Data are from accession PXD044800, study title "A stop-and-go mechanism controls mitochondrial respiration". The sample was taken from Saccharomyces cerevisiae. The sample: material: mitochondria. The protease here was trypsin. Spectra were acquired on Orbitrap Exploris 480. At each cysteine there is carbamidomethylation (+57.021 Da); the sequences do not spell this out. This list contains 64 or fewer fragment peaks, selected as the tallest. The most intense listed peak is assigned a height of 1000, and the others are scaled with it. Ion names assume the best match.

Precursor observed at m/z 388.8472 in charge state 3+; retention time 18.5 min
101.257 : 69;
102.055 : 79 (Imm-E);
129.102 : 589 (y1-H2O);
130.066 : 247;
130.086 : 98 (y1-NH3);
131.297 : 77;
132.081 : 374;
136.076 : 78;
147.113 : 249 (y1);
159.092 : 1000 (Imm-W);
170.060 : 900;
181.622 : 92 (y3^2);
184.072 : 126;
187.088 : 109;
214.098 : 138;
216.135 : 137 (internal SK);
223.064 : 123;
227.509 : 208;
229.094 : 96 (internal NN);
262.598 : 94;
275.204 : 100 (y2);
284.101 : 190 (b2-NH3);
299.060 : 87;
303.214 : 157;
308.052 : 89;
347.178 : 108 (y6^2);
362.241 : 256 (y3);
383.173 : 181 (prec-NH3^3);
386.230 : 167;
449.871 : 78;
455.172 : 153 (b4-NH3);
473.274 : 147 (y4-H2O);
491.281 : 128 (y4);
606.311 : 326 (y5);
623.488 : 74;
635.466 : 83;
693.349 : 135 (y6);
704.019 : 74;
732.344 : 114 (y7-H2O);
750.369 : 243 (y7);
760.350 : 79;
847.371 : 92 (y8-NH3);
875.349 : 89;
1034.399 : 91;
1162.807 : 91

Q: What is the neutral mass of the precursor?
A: It is 1163.520 Da, since (m/z − 1.00728) × 3 gives that value.

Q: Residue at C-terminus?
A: K = lysine.

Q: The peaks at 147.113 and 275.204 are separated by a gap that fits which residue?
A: Between the peaks lies a gap of 128.091, matching lysine (K), for which the residue mass is 128.095.

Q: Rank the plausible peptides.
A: WNNGSDESKK (very high)

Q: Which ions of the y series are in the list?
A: y1, y2, y3, y4, y5, y6 and y7.

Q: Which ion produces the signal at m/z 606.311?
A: The signal at m/z 606.311 corresponds to y5, namely the last 5 residues (DESKK), charge 1+.

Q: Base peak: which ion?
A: What appears at m/z 159.092 is Imm-W, namely the immonium ion of tryptophan.